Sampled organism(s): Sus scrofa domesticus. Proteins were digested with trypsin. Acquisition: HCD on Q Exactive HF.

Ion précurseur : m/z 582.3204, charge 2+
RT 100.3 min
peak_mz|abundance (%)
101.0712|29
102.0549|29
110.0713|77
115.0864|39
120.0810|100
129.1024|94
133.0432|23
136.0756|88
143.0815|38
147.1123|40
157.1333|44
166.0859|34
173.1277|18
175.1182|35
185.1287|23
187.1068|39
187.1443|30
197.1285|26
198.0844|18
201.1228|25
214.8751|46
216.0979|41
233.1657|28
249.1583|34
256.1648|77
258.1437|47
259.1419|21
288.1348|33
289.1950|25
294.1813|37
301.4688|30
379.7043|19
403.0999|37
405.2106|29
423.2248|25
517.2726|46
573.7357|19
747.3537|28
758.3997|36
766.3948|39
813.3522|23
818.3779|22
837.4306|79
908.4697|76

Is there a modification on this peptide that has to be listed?
None to report.

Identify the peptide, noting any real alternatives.
AALAATLEEFK, 0.99

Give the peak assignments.
Imm-E at 102.0549; a2+ at 115.0864; Imm-F at 120.0810; y1-H2O+ at 129.1024; b2+ at 143.0815; y1+ at 147.1123; b3+ at 256.1648; y2+ at 294.1813; y3-H2O+ at 405.2106; y3+ at 423.2248; y6+ at 766.3948; y7+ at 837.4306; y8+ at 908.4697

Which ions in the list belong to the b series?
b2 and b3.

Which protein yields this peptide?
Cytospin-A (SPECC1L, A0A8D1QGC9), residues 557 to 567 (not unique: other genes encoding it, 1).

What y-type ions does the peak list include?
y1, y2, y3, y6, y7 and y8.